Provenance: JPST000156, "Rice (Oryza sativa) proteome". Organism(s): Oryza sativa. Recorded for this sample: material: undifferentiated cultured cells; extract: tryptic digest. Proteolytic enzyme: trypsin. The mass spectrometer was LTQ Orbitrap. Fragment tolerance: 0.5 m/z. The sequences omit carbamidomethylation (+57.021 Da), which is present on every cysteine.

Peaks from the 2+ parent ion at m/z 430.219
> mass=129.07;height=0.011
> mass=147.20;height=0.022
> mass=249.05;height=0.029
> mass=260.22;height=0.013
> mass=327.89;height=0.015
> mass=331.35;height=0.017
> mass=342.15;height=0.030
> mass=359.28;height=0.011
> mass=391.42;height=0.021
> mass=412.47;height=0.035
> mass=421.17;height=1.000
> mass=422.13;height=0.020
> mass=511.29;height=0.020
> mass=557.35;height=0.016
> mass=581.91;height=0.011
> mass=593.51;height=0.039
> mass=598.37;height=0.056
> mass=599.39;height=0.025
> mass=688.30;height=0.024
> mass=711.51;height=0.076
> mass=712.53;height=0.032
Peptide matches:
1) EHFDALK - 0.99
Mods: none
Formula: C39H58N10O12
Calculated monoisotopic mass: 858.4236 Da
Cleavages seen: 4 of 6
Identified fragments: 147.20 y1 | 249.05 b2-H2O | 260.22 y2 | 331.35 y3 | 421.17 precursor-H2O²⁺ | 511.29 b4-H2O | 593.51 y5